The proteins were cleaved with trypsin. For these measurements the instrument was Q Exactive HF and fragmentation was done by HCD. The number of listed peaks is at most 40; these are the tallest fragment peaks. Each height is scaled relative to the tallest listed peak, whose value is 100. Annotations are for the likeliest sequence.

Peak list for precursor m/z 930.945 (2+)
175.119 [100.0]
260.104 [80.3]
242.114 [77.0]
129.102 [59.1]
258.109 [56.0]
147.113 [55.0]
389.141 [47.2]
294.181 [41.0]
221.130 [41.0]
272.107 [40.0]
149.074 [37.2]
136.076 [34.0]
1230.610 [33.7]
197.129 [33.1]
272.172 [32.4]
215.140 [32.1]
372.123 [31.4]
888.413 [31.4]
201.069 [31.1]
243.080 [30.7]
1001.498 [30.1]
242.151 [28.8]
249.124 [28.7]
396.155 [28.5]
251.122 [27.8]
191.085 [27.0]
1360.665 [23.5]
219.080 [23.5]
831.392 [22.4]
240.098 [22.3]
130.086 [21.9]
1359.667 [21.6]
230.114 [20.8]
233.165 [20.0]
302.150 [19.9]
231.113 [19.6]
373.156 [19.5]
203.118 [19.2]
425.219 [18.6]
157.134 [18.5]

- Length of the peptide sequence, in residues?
  Peptide length = 15 residues.

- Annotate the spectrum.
  175.12,y1+
260.10,b2+
389.14,b3+
1230.61,y10+
372.12,b3-NH3+
888.41,y7+
243.08,b2-NH3+
1001.50,y8+
1360.67,y11+ 13C
831.39,y6+
1359.67,y11+

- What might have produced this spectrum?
  MQELETQLGHGWFER, probability 99%

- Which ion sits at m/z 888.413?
  Peak m/z 888.413 -> y7+: the last 7 residues (GHGWFER), charge 1+.